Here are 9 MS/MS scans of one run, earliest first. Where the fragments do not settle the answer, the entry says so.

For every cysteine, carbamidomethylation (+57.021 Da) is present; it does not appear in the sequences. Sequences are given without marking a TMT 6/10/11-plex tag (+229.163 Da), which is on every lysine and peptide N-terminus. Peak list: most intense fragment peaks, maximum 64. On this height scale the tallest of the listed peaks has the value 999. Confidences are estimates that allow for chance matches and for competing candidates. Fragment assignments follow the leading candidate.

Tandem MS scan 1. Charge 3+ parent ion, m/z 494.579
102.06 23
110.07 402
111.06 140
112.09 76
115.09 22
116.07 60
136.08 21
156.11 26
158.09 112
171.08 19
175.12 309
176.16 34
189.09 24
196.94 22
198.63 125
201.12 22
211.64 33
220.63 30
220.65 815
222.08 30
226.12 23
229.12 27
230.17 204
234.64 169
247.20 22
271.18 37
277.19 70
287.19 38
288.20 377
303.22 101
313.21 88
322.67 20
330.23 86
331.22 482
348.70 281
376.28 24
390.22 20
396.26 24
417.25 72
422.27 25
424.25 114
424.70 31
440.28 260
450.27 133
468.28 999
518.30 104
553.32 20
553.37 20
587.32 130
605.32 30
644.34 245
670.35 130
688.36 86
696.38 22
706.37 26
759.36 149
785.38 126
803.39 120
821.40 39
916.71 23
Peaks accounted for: E immonium = 102.06, H immonium = 110.07, R-NH3 immonium = 112.09, y1-NH3+ = 158.09, int(ST-H2O) = 171.08, y1+ = 175.12, int(ST) = 189.09, int(ID-CO) = 201.12, int(ID) = 229.12, intact tag = 230.17, b2++ = 234.64, y2-NH3+ = 271.18, y2+ = 288.20, a1+ = 303.22, b1+ = 331.22, b4++ = 348.70, b5-H3PO4++ = 390.22, y3+ = 417.25, a2+ = 440.28, b2-H2O+ = 450.27, b2+ = 468.28, y4+ = 518.30, a3+ = 553.37, y5-H2O+ = 587.32, y5+ = 605.32, y6-H3PO4+ = 688.36, b4+ = 696.38, y7-H3PO4+ = 803.39
Candidate sequences:
1. THIDT[Phospho]STELR | 85%
2. THIDTS[Phospho]TELR | 15%
The peaks do not settle the modification site.
Molecular formula: C56[13C]4H102N16[15N]O24P | Precursor neutral mass: 1480.715 Da

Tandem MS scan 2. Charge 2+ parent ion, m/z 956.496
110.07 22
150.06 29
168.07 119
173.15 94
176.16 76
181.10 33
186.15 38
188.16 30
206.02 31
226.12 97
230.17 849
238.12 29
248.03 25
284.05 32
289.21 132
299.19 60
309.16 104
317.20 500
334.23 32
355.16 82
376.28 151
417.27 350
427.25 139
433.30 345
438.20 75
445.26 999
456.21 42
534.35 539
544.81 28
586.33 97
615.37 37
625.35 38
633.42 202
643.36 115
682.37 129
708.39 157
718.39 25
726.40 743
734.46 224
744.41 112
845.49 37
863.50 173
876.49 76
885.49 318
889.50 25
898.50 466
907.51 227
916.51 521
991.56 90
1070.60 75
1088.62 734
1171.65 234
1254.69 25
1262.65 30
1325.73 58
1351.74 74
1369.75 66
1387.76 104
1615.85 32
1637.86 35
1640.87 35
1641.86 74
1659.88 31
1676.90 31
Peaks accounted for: int(QP) = 226.12, intact tag = 230.17, a1+ = 289.21, b1+ = 317.20, int(PQE) = 355.16, y1+ = 376.28, a2+ = 417.27, b2-H2O+ = 427.25, y2+ = 433.30, b2+ = 445.26, int(PQET) = 456.21, y3+ = 534.35, y8++ = 544.81, y9-H3PO4++ = 586.33, a4+ = 615.37, b4-H2O+ = 625.35, y4+ = 633.42, b4+ = 643.36, b5-H3PO4+ = 726.40, y5+ = 734.46, y6-H2O+ = 845.49, y6+ = 863.50, p-H3PO4++ = 907.51, y7+ = 991.56, y8-H2O+ = 1070.60, y8+ = 1088.62, y9-H3PO4+ = 1171.65, y11-H3PO4+ = 1369.75
Candidate sequences:
1. SQPTT[Phospho]PQETVTGK | 99%
Molecular formula: C73[13C]8H137N18[15N]2O30P | Precursor neutral mass: 1910.977 Da

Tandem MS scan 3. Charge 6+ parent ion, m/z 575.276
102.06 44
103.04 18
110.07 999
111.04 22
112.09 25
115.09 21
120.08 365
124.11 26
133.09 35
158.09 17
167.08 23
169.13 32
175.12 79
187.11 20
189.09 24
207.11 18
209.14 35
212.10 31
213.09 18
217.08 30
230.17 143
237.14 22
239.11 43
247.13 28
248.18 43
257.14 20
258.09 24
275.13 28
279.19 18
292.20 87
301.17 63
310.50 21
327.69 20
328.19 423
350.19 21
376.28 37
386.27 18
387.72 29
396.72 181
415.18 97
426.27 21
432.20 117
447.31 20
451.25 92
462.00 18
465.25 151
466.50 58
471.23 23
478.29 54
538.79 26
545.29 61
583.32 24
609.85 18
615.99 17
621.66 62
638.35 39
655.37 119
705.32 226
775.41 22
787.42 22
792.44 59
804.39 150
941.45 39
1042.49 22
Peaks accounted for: E immonium = 102.06, H immonium = 110.07, R-NH3 immonium = 112.09, F immonium = 120.08, y1-NH3+ = 158.09, y1+ = 175.12, int(VS) = 187.11, int(SE-CO) = 189.09, int(HV-CO) = 209.14, int(PD) = 213.09, int(SE) = 217.08, intact tag = 230.17, int(HV) = 237.14, int(TH) = 239.11, int(HH-CO) = 247.13, int(PC) = 258.09, int(HH) = 275.13, b6+++ = 310.50, b4++ = 328.19, b1+ = 386.27, b5-H2O++ = 387.72, b5++ = 396.72, y3-NH3+ = 415.18, b2-NH3+ = 426.27, y3+ = 432.20, b6++ = 465.25, y7++ = 471.23, b7++ = 538.79, y4+ = 545.29, b4-NH3+ = 638.35, b4+ = 655.37, y5+ = 705.32, b5-NH3+ = 775.41, b5+ = 792.44, y6+ = 804.39, y7+ = 941.45, y8+ = 1042.49
Candidate sequences:
1. RGPDHHFSGS[Phospho]TKDVSEETHVCLPCR | 30%
2. RGPDHHFSGSTKDVS[Phospho]EETHVCLPCR | 25%
3. RGPDHHFS[Phospho]GSTKDVSEETHVCLPCR | 20%
4. RGPDHHFSGST[Phospho]KDVSEETHVCLPCR | 20%
The peaks do not settle the modification site.
Precursor neutral mass: 3445.612 Da

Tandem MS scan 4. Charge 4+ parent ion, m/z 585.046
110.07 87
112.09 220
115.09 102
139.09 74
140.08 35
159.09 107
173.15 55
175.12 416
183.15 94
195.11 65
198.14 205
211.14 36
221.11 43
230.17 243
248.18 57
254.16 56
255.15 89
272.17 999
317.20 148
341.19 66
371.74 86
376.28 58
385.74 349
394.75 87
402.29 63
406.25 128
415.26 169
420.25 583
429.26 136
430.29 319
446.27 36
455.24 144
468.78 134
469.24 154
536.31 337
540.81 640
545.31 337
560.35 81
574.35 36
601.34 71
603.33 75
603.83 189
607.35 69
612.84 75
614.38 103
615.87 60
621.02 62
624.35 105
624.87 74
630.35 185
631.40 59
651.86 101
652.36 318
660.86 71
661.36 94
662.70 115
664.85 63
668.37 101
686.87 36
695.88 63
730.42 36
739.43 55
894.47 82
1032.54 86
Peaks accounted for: R-NH3 immonium = 112.09, W immonium = 159.09, y1+ = 175.12, int(LP-CO) = 183.15, int(PP) = 195.11, int(LP) = 211.14, intact tag = 230.17, y2-H2O+ = 254.16, y2-NH3+ = 255.15, y2+ = 272.17, b1+ = 317.20, y3-H3PO4+ = 341.19, b5++ = 385.74, a2+ = 402.29, b6-H3PO4++ = 420.25, b2+ = 430.29, b7-H3PO4++ = 468.78, b6++ = 469.24, y10-H3PO4++ = 603.33, b4+ = 614.38, y11-H3PO4++ = 651.86, y7-H3PO4+ = 894.47
Candidate sequences:
1. SLPSRS[Phospho]PPITPNWRS[Phospho]PR | 98%
Molecular formula: C94[13C]4H160N29[15N]O32P2 | Precursor neutral mass: 2336.155 Da

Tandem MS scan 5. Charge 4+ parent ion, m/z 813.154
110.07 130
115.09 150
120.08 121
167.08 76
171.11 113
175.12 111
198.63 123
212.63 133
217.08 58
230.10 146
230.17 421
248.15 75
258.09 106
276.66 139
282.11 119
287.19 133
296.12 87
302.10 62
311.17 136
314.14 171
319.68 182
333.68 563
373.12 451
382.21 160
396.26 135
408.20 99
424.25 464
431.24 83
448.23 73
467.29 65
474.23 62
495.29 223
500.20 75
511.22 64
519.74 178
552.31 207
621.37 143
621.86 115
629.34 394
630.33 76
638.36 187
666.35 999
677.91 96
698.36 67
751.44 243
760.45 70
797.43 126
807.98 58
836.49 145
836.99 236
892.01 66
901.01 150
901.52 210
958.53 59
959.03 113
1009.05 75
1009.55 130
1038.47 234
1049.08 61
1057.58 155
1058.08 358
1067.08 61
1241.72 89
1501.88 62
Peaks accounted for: H immonium = 110.07, F immonium = 120.08, int(GI) = 171.11, y1+ = 175.12, b2++ = 212.63, int(TD) = 217.08, int(PC-CO) = 230.10, intact tag = 230.17, b3++ = 248.15, int(PC) = 258.09, b4++ = 276.66, b1+ = 287.19, int(DPT-H2O) = 296.12, int(DEG) = 302.10, int(DPT) = 314.14, b5++ = 333.68, int(PCD) = 373.12, b6++ = 382.21, a2+ = 396.26, b2+ = 424.25, y5+ = 431.24, a3+ = 467.29, b3+ = 495.29, int(PTDEG) = 500.20, b8-NH3++ = 511.22, b8++ = 519.74, b4+ = 552.31, y7+ = 629.34, a5+ = 638.36, b5+ = 666.35, y12-H3PO4++ = 677.91, y8-H3PO4+ = 698.36, y13-H3PO4++ = 751.44, y9-H3PO4+ = 797.43, y14-H3PO4++ = 807.98, y15-H3PO4++ = 836.49, y15-H3PO4++ M+1 = 836.99, y16-H3PO4++ = 901.01, y16-H3PO4++ M+1 = 901.52, y17-H3PO4++ = 958.53, y17-H3PO4++ M+1 = 959.03, y18-H3PO4++ = 1009.05, y18-H3PO4++ M+1 = 1009.55, b8+ = 1038.47, y19-H3PO4++ = 1057.58, y19-H3PO4++ M+1 = 1058.08, y11-H3PO4+ = 1241.72, y13-H3PO4+ = 1501.88
Candidate sequences:
1. GHAGNPCDPTDEGIFISKVS[Phospho]PTGAAGR | 99%
Molecular formula: C130[13C]8H220N37[15N]2O47PS | Precursor neutral mass: 3248.587 Da

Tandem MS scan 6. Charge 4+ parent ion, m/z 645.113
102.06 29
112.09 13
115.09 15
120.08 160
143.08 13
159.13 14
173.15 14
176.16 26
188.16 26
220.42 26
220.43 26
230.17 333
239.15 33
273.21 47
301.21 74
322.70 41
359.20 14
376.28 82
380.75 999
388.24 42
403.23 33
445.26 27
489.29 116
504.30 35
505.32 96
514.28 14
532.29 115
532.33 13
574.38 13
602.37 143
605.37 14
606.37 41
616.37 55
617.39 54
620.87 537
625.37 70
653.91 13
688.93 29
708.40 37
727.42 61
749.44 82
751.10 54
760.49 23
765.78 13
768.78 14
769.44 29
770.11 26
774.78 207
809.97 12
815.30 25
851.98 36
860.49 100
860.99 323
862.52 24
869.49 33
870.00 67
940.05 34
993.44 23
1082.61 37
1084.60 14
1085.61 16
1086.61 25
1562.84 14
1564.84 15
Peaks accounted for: E immonium = 102.06, R-NH3 immonium = 112.09, F immonium = 120.08, intact tag = 230.17, a1+ = 273.21, b1+ = 301.21, y3-NH3++ = 322.70, y1+ = 376.28, y4++ = 380.75, b2+ = 388.24, b3+ = 489.29, y2+ = 505.32, int(SKS) = 532.33, a4+ = 574.38, b4+ = 602.37, b8++ = 653.91, b5+ = 749.44, y4+ = 760.49, b12-H3PO4++ = 860.49, b6+ = 862.52, y7-H3PO4+ = 1086.61
Candidate sequences:
1. ASTIFLSKSQT[Phospho]DVREK | 55%
2. ASTIFLSKS[Phospho]QTDVREK | 40%
The peaks do not settle the modification site.
Precursor neutral mass: 2576.423 Da

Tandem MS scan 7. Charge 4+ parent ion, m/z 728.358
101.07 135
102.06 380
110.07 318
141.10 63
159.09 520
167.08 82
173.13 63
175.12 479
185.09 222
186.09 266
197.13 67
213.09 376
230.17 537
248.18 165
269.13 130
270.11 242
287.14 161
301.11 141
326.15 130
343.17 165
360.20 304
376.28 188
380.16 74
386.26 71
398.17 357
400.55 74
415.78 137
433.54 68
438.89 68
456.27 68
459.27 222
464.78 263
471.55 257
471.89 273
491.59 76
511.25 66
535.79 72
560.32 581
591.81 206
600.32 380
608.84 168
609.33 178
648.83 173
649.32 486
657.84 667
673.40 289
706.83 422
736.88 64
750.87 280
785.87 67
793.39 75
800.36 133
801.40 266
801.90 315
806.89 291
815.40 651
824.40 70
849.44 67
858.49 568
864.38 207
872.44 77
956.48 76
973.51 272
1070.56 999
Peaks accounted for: Q immonium = 101.07, E immonium = 102.06, W immonium = 159.09, y1+ = 175.12, int(PD-CO) = 185.09, int(GQ) = 186.09, int(PD) = 213.09, intact tag = 230.17, int(PDG) = 270.11, int(DGQ) = 301.11, y3-NH3+ = 343.17, y3+ = 360.20, int(PDGQ) = 398.17, b6-NH3++ = 456.27, y4+ = 459.27, b6++ = 464.78, b10+++ = 471.55, b10+++ M+1 = 471.89, int(PDGQI) = 511.25, y10++ = 535.79, y5+ = 560.32, b9-H3PO4++ = 600.32, b10-H3PO4++ = 657.84, y6+ = 673.40, b10++ = 706.83, b11-H3PO4++ = 750.87, b12-H3PO4++ = 815.40, y8+ = 858.49, b12++ = 864.38, y9-NH3+ = 956.48, y9+ = 973.51, y10+ = 1070.56
Candidate sequences:
1. TLGRRDS[Phospho]SDDWEIPDGQITVGQR | 50%
2. TLGRRDSS[Phospho]DDWEIPDGQITVGQR | 35%
3. T[Phospho]LGRRDSSDDWEIPDGQITVGQR | 10%
The peaks do not settle the modification site.
Precursor neutral mass: 2909.403 Da

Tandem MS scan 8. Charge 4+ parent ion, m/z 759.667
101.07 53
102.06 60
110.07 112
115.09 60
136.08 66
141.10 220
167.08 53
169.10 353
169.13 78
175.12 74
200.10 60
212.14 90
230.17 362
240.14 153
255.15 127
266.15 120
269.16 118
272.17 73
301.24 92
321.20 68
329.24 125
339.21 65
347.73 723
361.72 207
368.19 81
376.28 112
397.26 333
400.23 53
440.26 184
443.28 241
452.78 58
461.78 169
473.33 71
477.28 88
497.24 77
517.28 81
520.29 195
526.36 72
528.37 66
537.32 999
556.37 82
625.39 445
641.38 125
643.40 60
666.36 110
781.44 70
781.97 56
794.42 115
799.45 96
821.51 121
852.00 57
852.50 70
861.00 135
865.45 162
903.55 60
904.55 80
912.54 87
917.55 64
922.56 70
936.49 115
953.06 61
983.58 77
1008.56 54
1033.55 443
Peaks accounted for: Q immonium = 101.07, E immonium = 102.06, int(PA-CO) = 141.10, int(PA) = 169.10, y1+ = 175.12, int(AQ) = 200.10, intact tag = 230.17, int(APA) = 240.14, y2-NH3+ = 255.15, int(PPA) = 266.15, y5++ = 269.16, y2+ = 272.17, a1+ = 301.24, b1+ = 329.24, int(PAAQ) = 368.19, y4+ = 440.26, b2+ = 443.28, int(PAAQE) = 497.24, y10++ = 517.28, y5-NH3+ = 520.29, int(PAK) = 526.36, a3+ = 528.37, y5+ = 537.32, b3+ = 556.37, b4-H3PO4+ = 625.39, int(PAKD) = 641.38, y6+ = 666.36, b11-H3PO4++ = 781.97, y7+ = 794.42, int(PAKDAS) = 799.45, b6-H3PO4+ = 821.51, b13-H3PO4++ = 861.00, y8+ = 865.45, b14-H3PO4++ = 917.55, b7-H3PO4+ = 922.56, y9+ = 936.49, b15-H3PO4++ = 953.06, y18++ = 1008.56, y10+ = 1033.55
Candidate sequences:
1. VNLS[Phospho]PVTPAKDASLAPAAQEPPAPR | 98%
Molecular formula: C126[13C]8H222N33[15N]2O42P | Precursor neutral mass: 3034.639 Da

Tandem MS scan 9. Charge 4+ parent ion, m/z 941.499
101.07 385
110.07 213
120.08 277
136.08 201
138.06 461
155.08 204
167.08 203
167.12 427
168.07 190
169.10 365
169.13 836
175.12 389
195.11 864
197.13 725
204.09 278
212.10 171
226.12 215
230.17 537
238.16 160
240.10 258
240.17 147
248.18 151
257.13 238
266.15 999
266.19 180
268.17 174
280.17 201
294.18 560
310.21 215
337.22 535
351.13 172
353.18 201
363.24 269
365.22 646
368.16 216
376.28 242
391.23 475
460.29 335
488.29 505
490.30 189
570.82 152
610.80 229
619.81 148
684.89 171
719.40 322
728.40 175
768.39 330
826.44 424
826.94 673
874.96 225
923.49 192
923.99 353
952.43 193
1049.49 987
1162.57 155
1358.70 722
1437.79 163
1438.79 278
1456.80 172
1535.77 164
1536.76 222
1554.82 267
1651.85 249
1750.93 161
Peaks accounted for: Q immonium = 101.07, y1+ = 175.12, intact tag = 230.17, int(PPA) = 266.15, int(PAV) = 268.17, int(VPP) = 294.18, int(PVL) = 310.21, int(SPPA) = 353.18, int(PPAV) = 365.22, int(VPPP) = 391.23, int(PPPPV) = 488.29, int(PPVPV) = 490.30, b9-H2O++ = 619.81, b11-H3PO4++ = 684.89, b12-H3PO4++ = 728.40, b12-H2O++ = 768.39, y16++ = 826.44, y16++ M+1 = 826.94, y17++ = 874.96, y18++ = 923.49, y18++ M+1 = 923.99, y9+ = 952.43, y10+ = 1049.49, y11+ = 1162.57, y13+ = 1358.70, b12-H2O+ = 1535.77, b12-NH3+ = 1536.76, y15+ = 1554.82, y16+ = 1651.85
Candidate sequences:
1. VRVSTETSS[Phospho]PLSPPAVPPPPVPVLPGTSSSQTER | 50%
2. VRVSTETS[Phospho]SPLSPPAVPPPPVPVLPGTSSSQTER | 10%
3. VRVS[Phospho]TETSSPLSPPAVPPPPVPVLPGTSSSQTER | 10%
4. VRVSTET[Phospho]SSPLSPPAVPPPPVPVLPGTSSSQTER | 5%
5. other | 25%
The peaks do not settle the modification site.
Precursor neutral mass: 3761.967 Da

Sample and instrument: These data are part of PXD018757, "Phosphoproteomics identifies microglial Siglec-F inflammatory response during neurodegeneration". Sample source (organism): Mus musculus. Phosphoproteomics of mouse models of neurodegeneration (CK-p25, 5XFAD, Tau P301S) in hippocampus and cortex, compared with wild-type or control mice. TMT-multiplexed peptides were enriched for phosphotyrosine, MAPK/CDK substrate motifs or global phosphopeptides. Protease: trypsin. Ions fragmented via HCD.